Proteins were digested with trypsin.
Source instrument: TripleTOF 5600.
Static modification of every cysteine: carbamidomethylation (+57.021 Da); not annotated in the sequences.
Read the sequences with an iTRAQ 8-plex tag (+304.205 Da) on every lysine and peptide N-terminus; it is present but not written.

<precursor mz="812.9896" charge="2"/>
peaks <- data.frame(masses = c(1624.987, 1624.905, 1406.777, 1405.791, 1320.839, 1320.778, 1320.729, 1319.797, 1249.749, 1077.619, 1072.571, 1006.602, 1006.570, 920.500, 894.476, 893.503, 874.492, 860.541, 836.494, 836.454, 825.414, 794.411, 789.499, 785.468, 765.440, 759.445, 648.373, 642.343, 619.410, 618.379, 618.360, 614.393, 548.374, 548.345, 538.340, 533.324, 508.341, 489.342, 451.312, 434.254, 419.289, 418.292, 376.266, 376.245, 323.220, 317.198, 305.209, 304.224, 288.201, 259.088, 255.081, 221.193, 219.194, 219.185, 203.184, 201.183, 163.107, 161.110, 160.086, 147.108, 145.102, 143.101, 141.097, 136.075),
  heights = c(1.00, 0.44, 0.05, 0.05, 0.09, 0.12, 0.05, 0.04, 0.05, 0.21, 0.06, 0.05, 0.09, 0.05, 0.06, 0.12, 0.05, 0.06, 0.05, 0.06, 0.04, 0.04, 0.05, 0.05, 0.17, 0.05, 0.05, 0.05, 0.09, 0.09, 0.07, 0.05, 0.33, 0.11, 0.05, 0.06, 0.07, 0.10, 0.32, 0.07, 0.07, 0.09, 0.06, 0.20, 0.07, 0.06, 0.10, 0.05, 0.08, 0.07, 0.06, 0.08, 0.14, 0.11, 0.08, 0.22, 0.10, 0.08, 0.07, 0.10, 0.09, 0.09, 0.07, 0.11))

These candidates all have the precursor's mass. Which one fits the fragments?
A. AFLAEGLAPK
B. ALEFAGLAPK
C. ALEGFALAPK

The answer is B, ALEFAGLAPK.

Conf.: 0.99
Annotation:
mz,ion
376.245,b1
451.312,y1
489.342,b2
548.374,y2
618.379,b3
619.410,y3
765.440,b4
789.499,y5
836.494,b5
860.541,y6
893.503,b6
1006.602,b7
1077.619,b8
1249.749,y9
1624.987,p